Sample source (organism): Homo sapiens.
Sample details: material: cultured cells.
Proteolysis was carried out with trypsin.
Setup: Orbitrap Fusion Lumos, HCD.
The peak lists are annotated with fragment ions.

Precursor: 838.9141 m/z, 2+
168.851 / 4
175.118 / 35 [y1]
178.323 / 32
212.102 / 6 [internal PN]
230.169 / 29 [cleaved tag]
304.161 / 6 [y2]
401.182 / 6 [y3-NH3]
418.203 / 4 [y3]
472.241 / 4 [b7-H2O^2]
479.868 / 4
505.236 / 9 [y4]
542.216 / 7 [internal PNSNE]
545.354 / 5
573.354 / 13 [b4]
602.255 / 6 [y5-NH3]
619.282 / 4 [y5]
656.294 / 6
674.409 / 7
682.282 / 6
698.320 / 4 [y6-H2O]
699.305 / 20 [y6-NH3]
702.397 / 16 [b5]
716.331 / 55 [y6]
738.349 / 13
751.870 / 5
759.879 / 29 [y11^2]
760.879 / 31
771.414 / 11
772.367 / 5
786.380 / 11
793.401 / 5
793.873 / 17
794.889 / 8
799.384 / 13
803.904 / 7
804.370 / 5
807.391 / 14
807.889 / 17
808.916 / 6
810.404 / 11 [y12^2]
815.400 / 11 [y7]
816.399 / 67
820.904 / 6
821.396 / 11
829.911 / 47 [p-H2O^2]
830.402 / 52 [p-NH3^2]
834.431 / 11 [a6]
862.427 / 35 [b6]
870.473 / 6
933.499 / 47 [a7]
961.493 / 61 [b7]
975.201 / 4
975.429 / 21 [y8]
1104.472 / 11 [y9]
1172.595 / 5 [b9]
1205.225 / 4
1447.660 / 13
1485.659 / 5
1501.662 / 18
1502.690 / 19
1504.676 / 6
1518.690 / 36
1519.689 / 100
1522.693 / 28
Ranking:
1. GTGK(tmt)EC(cam)VPNSNER: very high, 99%
Precursor error: -0.8 ppm; Source protein: Serotransferrin (TF, Q29443); Protein's organism: Bos taurus; Stretches of unproven order: G3-K4